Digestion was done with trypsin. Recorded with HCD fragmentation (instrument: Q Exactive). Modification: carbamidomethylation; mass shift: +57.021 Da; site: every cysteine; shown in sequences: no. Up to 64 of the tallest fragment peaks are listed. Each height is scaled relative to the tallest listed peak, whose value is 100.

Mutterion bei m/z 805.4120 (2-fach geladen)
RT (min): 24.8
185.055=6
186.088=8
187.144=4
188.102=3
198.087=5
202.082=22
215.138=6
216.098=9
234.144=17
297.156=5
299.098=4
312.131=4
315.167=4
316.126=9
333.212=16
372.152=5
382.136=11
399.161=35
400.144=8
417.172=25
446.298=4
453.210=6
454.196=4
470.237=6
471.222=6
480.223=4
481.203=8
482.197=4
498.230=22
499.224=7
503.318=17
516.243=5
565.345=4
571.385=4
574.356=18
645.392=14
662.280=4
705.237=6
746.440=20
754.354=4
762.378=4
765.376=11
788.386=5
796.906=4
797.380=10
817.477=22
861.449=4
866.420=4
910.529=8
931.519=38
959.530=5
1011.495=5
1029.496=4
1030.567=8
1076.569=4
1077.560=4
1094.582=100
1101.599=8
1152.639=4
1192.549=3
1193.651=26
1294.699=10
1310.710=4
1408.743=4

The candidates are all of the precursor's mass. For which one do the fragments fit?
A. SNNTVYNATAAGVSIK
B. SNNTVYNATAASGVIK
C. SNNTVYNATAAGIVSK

Answer C: SNNTVYNATAAGIVSK. Matched fragment ions of the b and y series: 15 for A, 14 for B and 17 for C.

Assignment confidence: almost certain, 99%
Fragment matches:
ion	m/z
y11	1094.582
y10	931.519
b4-H2O	399.161
y12	1193.651
b4	417.172
b5-H2O	498.230
b2	202.082
y9	817.477
y8	746.440
y6	574.356
y2	234.144
y5	503.318
y3	333.212
y7	645.392
y13	1294.699
b3	316.126
internal NT	216.098
b4-NH3	400.144
internal NA	186.088
b2-NH3	185.055
b5	516.243
internal NTV-H2O	297.156
internal NT-H2O	198.087
b3-NH3	299.098
y4	446.298
y11-NH3	1077.560
internal NTV	315.167
b6-NH3	662.280
y14	1408.743
y11-H2O	1076.569
internal NT-CO	188.102